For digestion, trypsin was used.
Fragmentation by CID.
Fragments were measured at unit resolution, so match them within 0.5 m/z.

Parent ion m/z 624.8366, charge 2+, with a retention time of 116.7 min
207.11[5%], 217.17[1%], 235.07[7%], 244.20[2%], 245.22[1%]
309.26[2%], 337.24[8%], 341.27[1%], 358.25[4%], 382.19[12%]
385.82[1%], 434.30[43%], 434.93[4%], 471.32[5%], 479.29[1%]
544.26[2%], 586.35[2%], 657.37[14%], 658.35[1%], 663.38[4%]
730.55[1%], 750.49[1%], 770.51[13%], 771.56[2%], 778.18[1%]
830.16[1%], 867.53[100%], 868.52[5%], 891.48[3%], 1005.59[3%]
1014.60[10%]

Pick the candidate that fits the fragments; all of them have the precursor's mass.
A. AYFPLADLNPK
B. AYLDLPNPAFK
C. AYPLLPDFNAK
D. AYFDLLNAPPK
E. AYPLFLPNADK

A.

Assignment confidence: 99%
Explained peaks: 207.11 -> a2 | 217.17 -> b2-H2O | 235.07 -> b2 | 244.20 -> y2 | 358.25 -> y3 | 382.19 -> b3 | 434.30 -> y8++ | 471.32 -> y4 | 479.29 -> b4 | 586.35 -> y5 | 657.37 -> y6 | 658.35 -> y6 M+1 | 663.38 -> b6 | 770.51 -> y7 | 771.56 -> y7 M+1 | 867.53 -> y8 | 868.52 -> y8 M+1 | 891.48 -> b8 | 1005.59 -> b9 | 1014.60 -> y9